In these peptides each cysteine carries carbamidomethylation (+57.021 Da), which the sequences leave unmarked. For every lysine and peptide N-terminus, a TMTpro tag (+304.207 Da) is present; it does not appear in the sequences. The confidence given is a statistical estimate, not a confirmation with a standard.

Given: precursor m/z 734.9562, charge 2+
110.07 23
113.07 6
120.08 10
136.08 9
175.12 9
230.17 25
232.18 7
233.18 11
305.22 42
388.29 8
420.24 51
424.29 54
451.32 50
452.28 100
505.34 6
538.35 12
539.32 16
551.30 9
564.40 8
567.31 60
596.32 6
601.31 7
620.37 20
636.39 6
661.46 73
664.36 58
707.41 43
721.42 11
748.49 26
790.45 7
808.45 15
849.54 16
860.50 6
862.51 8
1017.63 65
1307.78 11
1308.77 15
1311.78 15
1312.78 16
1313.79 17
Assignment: FPATSPLK (99%)
Modified residues: only the fixed ones; Mass error: +2.2 ppm; Protein match: DEP domain-containing protein 1A (DEPDC1, Q5TB30)
Fragment matches:
immonium F 120.08
intact tag 305.22
a1 424.29
y1 451.32
b1 452.28
y2 564.40
int PATSPL 567.31
b3 620.37
y3 661.46
b4 721.42
y4 748.49
b5-H2O 790.45
b5 808.45
y5 849.54
y7 1017.63

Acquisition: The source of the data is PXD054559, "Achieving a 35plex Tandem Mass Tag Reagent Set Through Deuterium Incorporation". The origin of the sample is Homo sapiens. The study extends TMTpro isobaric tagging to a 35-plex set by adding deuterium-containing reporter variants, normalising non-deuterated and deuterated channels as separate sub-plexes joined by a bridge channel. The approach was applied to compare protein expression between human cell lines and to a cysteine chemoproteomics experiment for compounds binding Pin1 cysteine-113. Sample conditions: material: cells. Digestion was done with trypsin. MS2 fragmentation method: HCD.